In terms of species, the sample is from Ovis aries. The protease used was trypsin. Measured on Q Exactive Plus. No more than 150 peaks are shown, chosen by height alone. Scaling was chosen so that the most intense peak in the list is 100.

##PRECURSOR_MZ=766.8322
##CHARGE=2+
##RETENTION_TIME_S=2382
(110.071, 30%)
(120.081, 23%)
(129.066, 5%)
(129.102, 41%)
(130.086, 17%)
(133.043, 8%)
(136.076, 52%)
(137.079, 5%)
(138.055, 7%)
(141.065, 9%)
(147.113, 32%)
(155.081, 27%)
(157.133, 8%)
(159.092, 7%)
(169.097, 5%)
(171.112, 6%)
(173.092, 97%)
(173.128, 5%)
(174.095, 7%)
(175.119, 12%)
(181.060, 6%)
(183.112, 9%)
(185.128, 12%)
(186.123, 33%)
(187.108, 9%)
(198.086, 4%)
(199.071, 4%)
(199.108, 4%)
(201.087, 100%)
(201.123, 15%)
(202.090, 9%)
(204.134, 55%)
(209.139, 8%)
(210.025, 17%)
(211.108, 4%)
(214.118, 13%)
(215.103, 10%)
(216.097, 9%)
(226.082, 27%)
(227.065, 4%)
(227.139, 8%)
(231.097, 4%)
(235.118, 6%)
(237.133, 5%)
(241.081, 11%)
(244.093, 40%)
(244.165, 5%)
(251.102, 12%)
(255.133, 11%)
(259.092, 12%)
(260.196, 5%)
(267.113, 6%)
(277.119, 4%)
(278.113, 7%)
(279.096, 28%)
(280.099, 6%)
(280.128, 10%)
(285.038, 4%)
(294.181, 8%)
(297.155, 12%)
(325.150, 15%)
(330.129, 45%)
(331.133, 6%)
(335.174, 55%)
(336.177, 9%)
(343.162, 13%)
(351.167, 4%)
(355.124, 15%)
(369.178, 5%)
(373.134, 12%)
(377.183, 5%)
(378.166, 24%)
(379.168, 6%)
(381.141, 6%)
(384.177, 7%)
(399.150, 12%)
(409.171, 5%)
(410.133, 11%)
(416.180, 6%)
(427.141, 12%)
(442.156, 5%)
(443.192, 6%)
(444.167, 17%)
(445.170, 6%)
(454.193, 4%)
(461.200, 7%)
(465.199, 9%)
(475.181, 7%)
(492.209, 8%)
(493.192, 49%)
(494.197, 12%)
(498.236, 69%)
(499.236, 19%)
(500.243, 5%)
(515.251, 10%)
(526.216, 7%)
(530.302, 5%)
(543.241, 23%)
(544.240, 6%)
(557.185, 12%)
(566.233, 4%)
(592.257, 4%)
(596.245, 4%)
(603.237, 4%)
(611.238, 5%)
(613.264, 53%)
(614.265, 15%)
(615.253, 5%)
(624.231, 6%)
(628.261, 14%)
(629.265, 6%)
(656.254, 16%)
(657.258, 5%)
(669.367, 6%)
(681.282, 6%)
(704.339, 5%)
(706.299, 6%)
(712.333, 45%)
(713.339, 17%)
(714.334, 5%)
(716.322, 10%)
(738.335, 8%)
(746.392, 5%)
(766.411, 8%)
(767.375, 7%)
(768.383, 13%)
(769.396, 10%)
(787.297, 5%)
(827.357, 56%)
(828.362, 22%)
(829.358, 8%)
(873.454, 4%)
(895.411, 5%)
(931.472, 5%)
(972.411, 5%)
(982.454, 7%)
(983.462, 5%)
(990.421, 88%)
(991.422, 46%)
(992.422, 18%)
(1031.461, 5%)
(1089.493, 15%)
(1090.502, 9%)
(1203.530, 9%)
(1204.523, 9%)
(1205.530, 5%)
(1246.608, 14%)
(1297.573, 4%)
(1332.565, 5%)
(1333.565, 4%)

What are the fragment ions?
ion	m/z
y1-H2O	129.102
y1-NH3	130.086
Y immonium	136.076
Y immonium isotope	137.079
y1	147.113
a2	173.092
a2 isotope	174.095
y2-H2O	186.123
y2-NH3	187.108
b2	201.087
b2 isotope	202.090
y2	204.134
int NV	214.118
int DV	215.103
int EN-CO	216.097
int EN-H2O	226.082
int EE-CO	231.097
int EE-H2O	241.081
int EN	244.093
int YD-CO	251.102
int EE	259.092
int YD	279.096
int YD isotope	280.099
int ENV-H2O	325.150
b3	330.129
b3 isotope	331.133
y3	335.174
y3 isotope	336.177
int ENV	343.162
int EEN-H2O	355.124
int EEN	373.134
int NVY	377.183
int VYD	378.166
int VYD isotope	379.168
a4	416.180
b4-NH3	427.141
b4	444.167
b4 isotope	445.170
int NVYD	492.209
int YDVD	493.192
int YDVD isotope	494.197
y4	498.236
y4 isotope	499.236
y4 2nd isotope	500.243
b5-NH3	526.216
b5	543.241
b5 isotope	544.240
y5	613.264
y5 isotope	614.265
b6	706.299
y6	712.333
y6 isotope	713.339
y7	827.357
y7 isotope	828.362
y7 2nd isotope	829.358
y8-H2O	972.411
y8	990.421
y8 isotope	991.422
y8 2nd isotope	992.422
y9	1089.493
y9 isotope	1090.502
y10	1203.530
y10 isotope	1204.523
y10 2nd isotope	1205.530
y11	1332.565
y11 isotope	1333.565

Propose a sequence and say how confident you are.
AEENVYDVDYMGK (prob. 99%)

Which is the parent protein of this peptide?
Uncharacterized protein (LOC121818205, A0AC11CE09), residues 89 to 101.

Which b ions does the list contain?
b2, b3, b4, b5 and b6.

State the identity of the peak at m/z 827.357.
That's y7 at m/z 827.357, in other words the last 7 residues (DVDYMGK), charge 1+.

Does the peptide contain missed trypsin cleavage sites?
It has none.